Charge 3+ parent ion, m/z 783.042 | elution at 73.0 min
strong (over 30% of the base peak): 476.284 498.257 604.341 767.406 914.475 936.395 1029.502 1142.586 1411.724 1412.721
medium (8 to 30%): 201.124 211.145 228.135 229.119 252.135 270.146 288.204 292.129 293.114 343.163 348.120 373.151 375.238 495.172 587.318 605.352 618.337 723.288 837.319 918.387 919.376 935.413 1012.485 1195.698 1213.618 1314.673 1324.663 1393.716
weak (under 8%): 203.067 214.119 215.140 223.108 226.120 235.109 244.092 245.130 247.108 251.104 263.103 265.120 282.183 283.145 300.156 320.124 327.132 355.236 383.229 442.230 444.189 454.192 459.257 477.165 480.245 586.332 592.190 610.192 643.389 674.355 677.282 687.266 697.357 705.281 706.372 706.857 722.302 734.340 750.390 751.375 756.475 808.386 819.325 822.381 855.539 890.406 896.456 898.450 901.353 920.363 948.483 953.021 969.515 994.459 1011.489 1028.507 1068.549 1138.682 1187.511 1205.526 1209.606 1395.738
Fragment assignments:
288.20: y2 +LR
375.24: y3 +S
476.28: y4 +T
604.34: y5 +Q
767.41: y6 +Y
914.48: y7 +F
1029.50: y8 +D
1142.59: y9 +L
1213.62: y10 +A
1314.67: y11 +T
1411.72: y12 +P
706.37: y12²⁺
203.07: b2 +N[Deamidated]S
495.17: b4 +YE
723.29: b6 +N[Deamidated]L
837.32: b7 +N
936.40: b8 +V
1205.53: b11 +PTA
459.26: y4-NH3
586.33: y5-H2O
587.32: y5-NH3
896.46: y7-H2O
1011.49: y8-H2O
1012.49: y8-NH3
1393.72: y12-H2O
697.36: y12-H2O²⁺
348.12: b3-H2O
477.17: b4-H2O
592.19: b5-H2O
705.28: b6-H2O
819.33: b7-H2O
918.39: b8-H2O
919.38: b8-NH3
201.12: internal-SL
214.12: internal-NV
223.11: internal-SY-CO
228.14: internal-LN
229.12: internal-N[Deamidated]L
235.11: internal-DF-CO
251.10: internal-SY
252.14: internal-PTA-H2O
263.10: internal-DF
265.12: internal-YE-CO
270.15: internal-PTA
292.13: internal-YQ
293.11: internal-YE
300.16: internal-ALD
343.16: internal-N[Deamidated]LN
383.23: internal-PTAL
442.23: internal-N[Deamidated]LNV
498.26: internal-PTALD
1412.72: y12 iso1
Leading candidate: N[Deamidated]SYEN[Deamidated]LNVPTALDFYQTSLR
ID confidence: fair, 75%
Other contenders: N[Deamidated]SYENLN[Deamidated]VPTALDFYQTSLR - speculative, 20%
Protein's organism: Galleria mellonella

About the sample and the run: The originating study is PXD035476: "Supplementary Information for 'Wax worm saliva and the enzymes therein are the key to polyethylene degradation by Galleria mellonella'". Sample: Galleria mellonella. The digesting enzyme was trypsin. The spectra were recorded on Q Exactive HF.